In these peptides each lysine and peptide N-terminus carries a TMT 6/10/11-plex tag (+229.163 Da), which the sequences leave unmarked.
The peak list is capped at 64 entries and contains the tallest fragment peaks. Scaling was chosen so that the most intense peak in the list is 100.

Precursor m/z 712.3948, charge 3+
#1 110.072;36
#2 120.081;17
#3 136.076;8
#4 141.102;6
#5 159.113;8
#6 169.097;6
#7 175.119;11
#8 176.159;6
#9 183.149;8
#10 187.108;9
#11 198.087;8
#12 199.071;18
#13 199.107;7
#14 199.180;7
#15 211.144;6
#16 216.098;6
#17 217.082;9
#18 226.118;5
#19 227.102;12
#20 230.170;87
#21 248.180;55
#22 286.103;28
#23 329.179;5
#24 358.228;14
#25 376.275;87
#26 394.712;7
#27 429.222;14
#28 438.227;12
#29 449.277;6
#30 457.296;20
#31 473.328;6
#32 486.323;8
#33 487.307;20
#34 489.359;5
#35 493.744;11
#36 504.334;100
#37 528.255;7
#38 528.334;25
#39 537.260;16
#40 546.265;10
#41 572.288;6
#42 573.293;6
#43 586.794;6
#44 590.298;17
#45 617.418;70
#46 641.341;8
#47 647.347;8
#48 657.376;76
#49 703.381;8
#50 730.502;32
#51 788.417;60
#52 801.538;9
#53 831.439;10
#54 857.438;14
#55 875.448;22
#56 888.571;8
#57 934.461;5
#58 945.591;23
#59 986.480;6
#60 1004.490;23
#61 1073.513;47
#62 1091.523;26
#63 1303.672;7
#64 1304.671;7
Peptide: QVAEMSESVGSALIQK
Chance of being right: 99%
Formula: C86[13C]8H161N21[15N]2O30S | Theoretical neutral mass: 2134.1710 Da | Share of listed intensity explained: 69% | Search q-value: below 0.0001 | Protein: Long-chain-fatty-acid--CoA ligase (ACSL1, A0A9L0S9A9) | Protein positions: 167-182 | Neutral mass: 2134.163 Da | Stretches of unproven order: none
Labelled peaks:
y2: 504.334
y1: 376.275
intact tag: 230.170
b4: 657.376
y3: 617.418
b5: 788.417
b8-H2O: 1073.513
y4: 730.502
b8: 1091.523
b3: 528.334
b7: 1004.490
y7: 945.591
b6: 875.448
b2: 457.296
y2-NH3: 487.307
int. SE-H2O: 199.071
b1: 358.228
b6-H2O: 857.438
y14-NH3++: 831.439
y5: 801.538
int. SV: 187.108
int. SE: 217.082
y6: 888.571
int. GSA-H2O: 198.087
int. SV-CO: 159.113
y2-H2O: 486.323
int. GSA: 216.098
b7-H2O: 986.480
int. SV-H2O: 169.097
int. GSAL: 329.179

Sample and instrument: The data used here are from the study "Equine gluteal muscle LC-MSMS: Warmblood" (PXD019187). This sample is of Equus caballus origin. Digestion of the proteins employed trypsin. Run on Q Exactive HF.